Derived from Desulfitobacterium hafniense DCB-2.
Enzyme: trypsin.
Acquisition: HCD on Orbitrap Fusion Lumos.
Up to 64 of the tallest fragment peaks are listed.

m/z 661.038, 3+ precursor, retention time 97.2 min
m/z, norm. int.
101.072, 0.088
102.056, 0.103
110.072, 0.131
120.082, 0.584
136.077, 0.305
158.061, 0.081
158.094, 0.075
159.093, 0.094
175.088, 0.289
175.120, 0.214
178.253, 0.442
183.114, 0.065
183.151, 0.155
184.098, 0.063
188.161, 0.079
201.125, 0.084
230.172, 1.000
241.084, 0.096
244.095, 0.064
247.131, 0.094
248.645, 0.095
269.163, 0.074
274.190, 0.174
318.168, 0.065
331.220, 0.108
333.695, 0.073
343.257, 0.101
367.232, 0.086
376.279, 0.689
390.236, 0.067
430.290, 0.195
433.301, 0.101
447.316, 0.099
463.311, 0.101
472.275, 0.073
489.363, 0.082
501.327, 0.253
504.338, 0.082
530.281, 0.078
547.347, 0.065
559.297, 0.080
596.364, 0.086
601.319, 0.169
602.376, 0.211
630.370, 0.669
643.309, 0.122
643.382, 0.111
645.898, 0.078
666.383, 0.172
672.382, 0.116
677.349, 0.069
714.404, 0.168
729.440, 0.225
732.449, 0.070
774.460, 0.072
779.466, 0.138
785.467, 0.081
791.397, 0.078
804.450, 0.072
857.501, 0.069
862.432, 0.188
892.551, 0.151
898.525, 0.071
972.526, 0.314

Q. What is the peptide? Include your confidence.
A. {"[TMT6plex]-NQEIFQLM[Oxidation]DLQK[TMT6plex]": 0.99}

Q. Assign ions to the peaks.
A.
imm Q	101.072
imm E	102.056
imm F	120.082
tag ion	230.172
y1	376.279
b2	472.275
y2	504.338
b3	601.319
b4	714.404
y4	732.449

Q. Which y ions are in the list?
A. y1, y2 and y4.

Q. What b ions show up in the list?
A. b2, b3 and b4.

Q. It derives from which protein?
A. Mg2 transporter protein CorA family protein (Dhaf_3494, B8FQ51), residues 164 to 175.